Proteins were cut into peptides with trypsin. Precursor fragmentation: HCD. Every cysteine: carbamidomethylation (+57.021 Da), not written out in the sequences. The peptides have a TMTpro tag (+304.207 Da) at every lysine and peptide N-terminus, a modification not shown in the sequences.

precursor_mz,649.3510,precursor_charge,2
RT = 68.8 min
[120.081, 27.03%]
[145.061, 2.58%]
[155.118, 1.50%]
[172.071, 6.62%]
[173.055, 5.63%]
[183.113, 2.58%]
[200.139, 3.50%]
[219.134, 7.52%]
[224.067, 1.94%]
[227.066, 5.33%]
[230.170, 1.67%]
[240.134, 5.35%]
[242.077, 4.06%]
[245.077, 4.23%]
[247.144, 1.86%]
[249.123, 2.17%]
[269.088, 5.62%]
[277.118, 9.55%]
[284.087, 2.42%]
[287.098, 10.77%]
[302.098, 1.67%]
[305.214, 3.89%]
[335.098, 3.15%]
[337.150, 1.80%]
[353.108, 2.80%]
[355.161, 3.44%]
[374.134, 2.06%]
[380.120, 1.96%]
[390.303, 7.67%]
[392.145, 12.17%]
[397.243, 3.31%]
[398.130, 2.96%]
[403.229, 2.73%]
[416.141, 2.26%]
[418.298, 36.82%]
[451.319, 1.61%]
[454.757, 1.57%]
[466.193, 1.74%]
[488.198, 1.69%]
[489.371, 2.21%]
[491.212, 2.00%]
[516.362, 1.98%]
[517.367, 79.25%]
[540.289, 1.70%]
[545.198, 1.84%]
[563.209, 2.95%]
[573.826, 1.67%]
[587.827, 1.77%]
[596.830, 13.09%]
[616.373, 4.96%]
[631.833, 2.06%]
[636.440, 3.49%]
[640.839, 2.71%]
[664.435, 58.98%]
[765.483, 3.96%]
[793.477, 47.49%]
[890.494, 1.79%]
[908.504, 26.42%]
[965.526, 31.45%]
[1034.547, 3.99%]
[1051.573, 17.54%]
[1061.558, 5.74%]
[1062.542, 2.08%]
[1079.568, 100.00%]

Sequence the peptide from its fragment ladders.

For the precursor at m/z 649.3510 in charge state 2+, the neutral mass is 1296.687 Da.

b series | from N-terminus | start H+ (1.007):
b1 418.298: +417.291 = L/I with the terminal +304.21
b2 517.367: +99.069 = V
b3 664.435: +147.068 = F
b4 793.477: +129.042 = E
b5 908.504: +115.027 = D
b6 965.526: +57.022 = G
b7 1079.568: +114.042 = N
Gap between the last b ion and the whole peptide (MH+, less water): 200.12 = a gap that may be L/I + S, or T + V (this step gives no order)

Result: LVFEDGN[200.12 Da], incomplete where a mass is shown. L stands for leucine or isoleucine, which have the same mass.

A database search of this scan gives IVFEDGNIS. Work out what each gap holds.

- IS: calculated 200.116, observed 200.12
Peptide mass: 1296.689 Da (calculated).

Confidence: 0.99
Annotated peaks: 1079.568 [b7], 517.367 [b2], 664.435 [b3], 793.477 [b4], 418.298 [b1], 965.526 [b6], 120.081 [immonium F], 908.504 [b5], 1051.573 [a7], 392.145 [internal-FED], 287.098 [internal-DGN], 277.118 [internal-FE], 390.303 [a1], 219.134 [y2], 172.071 [internal-GN], 1061.558 [b7-H2O], 173.055 [internal-DG], 227.066 [internal-ED-H2O], 245.077 [internal-ED], 765.483 [a4], 305.214 [whole tag], 636.440 [a3], 640.839 [prec-NH3++], 145.061 [internal-DG-CO], 284.087 [internal-EDG-H2O], 416.141 [internal-EDGN], 489.371 [a2], 249.123 [internal-FE-CO], 1062.542 [b7-NH3], 374.134 [internal-FED-H2O], 491.212 [internal-VFED], 247.144 [internal-VF], 890.494 [b5-H2O], 488.198 [y5-NH3], 302.098 [internal-EDG]